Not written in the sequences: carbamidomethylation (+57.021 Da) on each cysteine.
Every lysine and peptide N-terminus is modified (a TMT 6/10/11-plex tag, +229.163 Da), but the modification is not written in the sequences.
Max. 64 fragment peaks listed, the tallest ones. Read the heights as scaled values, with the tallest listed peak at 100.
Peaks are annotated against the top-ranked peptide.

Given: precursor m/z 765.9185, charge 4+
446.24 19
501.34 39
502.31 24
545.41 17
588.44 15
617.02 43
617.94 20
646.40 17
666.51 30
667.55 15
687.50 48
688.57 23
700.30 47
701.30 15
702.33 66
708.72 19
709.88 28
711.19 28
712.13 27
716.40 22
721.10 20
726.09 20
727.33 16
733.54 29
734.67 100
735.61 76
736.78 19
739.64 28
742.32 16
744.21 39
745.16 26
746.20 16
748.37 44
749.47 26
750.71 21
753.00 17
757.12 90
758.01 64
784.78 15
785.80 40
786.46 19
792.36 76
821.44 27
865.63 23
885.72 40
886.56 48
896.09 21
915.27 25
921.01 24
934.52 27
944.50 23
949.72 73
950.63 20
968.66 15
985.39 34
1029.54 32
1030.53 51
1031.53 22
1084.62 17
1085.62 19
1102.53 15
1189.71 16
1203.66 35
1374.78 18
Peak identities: 687.50 [y4] | 617.02 [y7^2] | 666.51 [y8^2] | 885.72 [y12^2] | 921.01 [y13^2] | 949.72 [y14^2] | 985.39 [y15^2] | 709.88 [y17^3] | 785.80 [y19^3] | 821.44 [b5] | 934.52 [b6] | 646.40 [b11^2] | 865.63 [b15^2] | 915.27 [b16^2] | 792.36 [b19^3] | 688.57 [y4+i]
Best match: FENSNIGTAGASDVHVTSKPVDK (confidence 0.99)
Theoretical neutral mass: 3059.6496 Da
Bond coverage: 10 of 22
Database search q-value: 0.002
Taxon: Homo sapiens
Neutral mass: 3059.645 Da
Residues the ladder does not order: F1-S4, G7-T8, S12-H15, T17-K19, P20-K23

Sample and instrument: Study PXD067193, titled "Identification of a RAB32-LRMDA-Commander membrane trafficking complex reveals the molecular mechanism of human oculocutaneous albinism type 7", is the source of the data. The biological source of the sample is Homo sapiens. Conditions of this sample: material: GFP-trap pulldown from cultured cells; treatment: GFP-trap pull-down; method: TMT 10plex, high-pH fractionated, SPS-MS3, Proteome Discoverer result file. Proteins were cut into peptides with trypsin. Fragmentation: CID. Expect fragment mass errors of up to 0.5 m/z.